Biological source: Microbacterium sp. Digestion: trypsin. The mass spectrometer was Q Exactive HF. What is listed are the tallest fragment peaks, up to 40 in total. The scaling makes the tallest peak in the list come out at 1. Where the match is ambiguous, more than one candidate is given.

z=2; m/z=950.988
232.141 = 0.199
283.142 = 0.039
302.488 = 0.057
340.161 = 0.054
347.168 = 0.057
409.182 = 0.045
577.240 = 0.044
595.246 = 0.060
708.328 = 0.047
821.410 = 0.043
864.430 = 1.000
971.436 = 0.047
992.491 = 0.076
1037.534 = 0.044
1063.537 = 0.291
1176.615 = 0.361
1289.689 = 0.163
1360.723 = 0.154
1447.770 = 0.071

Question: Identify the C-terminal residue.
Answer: It is arginine (R).

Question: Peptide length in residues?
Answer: 20 residues long.

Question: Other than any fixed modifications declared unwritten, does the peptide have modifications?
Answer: None to report.

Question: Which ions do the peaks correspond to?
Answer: {"232.14": "y2", "347.17": "y3", "864.43": "y8", "992.49": "y9", "1063.54": "y10", "1176.62": "y11", "1289.69": "y12", "1360.72": "y13", "1447.77": "y14", "340.16": "b5", "1037.53": "b12", "595.25": "b8-NH3", "708.33": "b9-NH3", "821.41": "b10-NH3", "283.14": "internal-PAN"}

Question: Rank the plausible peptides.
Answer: GGGPANSAILAQPPHSVDGR
Probability correct: 99%

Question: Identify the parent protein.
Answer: Phosphoenolpyruvate carboxylase (ppc, A0A147F842, Microbacterium testaceum), residues 598 to 617 (not unique: other genes encoding it, 2).

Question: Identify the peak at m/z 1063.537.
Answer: You are looking at y10 at m/z 1063.537, which corresponds to the last 10 residues (AQPPHSVDGR), charge 1+.

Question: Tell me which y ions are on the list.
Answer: y2, y3, y8, y9, y10, y11, y12, y13 and y14.